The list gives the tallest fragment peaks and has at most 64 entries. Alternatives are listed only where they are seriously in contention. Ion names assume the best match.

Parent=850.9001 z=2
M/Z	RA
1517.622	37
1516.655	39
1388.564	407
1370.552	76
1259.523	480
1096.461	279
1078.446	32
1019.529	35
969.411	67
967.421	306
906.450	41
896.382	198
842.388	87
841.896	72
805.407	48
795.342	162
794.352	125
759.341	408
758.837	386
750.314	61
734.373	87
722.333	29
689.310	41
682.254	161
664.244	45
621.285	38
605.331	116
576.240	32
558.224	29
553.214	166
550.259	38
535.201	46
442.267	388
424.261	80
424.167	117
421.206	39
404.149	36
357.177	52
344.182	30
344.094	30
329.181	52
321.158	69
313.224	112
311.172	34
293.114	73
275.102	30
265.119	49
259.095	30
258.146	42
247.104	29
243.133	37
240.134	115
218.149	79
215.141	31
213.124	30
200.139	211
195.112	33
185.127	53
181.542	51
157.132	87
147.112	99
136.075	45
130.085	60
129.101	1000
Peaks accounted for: 147.112 y1, 218.149 y2, 321.158 y3, 424.167 y4, 553.214 y5, 682.254 y6, 795.342 y7, 896.382 y8, 967.421 y9, 1096.461 y10, 1259.523 y11, 1388.564 y12, 1516.655 y13, 758.837 y13(2+), 794.352 y14(2+), 185.127 b2, 313.224 b3, 442.267 b4, 605.331 b5, 734.373 b6, 805.407 b7, 906.450 b8, 1019.529 b9, 129.101 y1-H2O, 130.085 y1-NH3, 200.139 y2-H2O, 535.201 y5-H2O, 664.244 y6-H2O, 1078.446 y10-H2O, 1370.552 y12-H2O, 750.314 y13-NH3(2+), 424.261 b4-H2O, 157.132 a2, 841.896 precursor-H2O(2+), 842.388 precursor-NH3(2+), 240.134 internal KE-H2O, 243.133 internal LE, 258.146 internal KE, 265.119 internal EY-CO, 275.102 internal EY-H2O, 293.114 internal EY, 311.172 internal AKE-H2O, 329.181 internal AKE, 344.182 internal TLE, 421.206 internal KEY, 136.075 imm(Y), 759.341 y13(2+) isotope
Candidate: LAKEYEATLEECCAK
Assignment confidence: 99%
Mods: none
Molecular formula: C72H117N17O26S2
Explained intensity: 91%
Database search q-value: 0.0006
Protein: Albumin (ALB, P02769)
Position in protein: 372-386
Organism: Bos taurus
Measured neutral mass: 1699.786 Da
Order not shown by the fragments: none

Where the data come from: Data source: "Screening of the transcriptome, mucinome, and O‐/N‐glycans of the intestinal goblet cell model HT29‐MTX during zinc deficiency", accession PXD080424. Sample from Homo sapiens. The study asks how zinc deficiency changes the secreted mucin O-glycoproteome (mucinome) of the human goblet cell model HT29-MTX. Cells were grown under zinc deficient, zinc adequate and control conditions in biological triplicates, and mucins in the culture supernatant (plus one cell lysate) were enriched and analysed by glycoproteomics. The proteins were cleaved with trypsin. Mass spectrometer Orbitrap Eclipse, fragmentation HCD.